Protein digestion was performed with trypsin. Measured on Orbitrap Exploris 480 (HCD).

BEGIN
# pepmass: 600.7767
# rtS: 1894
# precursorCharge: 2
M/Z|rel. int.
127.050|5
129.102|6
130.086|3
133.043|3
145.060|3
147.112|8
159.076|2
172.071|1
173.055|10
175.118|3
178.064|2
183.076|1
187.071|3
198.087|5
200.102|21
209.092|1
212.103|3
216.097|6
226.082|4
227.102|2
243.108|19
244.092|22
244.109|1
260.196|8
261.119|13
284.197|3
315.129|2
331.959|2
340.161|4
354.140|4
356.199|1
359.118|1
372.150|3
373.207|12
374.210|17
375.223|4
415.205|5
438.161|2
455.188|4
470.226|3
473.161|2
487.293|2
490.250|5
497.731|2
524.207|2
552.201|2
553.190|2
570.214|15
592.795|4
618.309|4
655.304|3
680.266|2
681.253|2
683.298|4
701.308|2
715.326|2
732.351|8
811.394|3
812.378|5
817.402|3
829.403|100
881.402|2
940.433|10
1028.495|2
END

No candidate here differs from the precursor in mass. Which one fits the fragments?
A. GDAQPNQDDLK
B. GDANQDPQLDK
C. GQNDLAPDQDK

A (GDAQPNQDDLK). b and y ions that find a matching peak: 12 for A, 5 for B and 1 for C.

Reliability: firm, 99%
Ions assigned:
  129.102 y1-18
  130.086 y1-17
  145.060 a2
  147.112 y1
  159.076 int DA-28
  173.055 b2
  187.071 int DA
  200.102 int AQ
  212.103 int PN
  216.097 a3
  226.082 b3-18
  243.108 int NQ
  244.092 b3
  260.196 y2
  315.129 int DAQ
  340.161 int QPN
  354.140 b4-18
  359.118 int QDD
  372.150 b4
  375.223 y3
  415.205 y7^2
  455.188 int PNQD
  470.226 y8-18^2
  473.161 int NQDD
  490.250 y4
  570.214 int PNQDD
  618.309 y5
  683.298 int PNQDDL
  715.326 y6-17
  732.351 y6
  811.394 y7-18
  812.378 y7-17
  829.403 y7
  940.433 y8-17
  1028.495 y9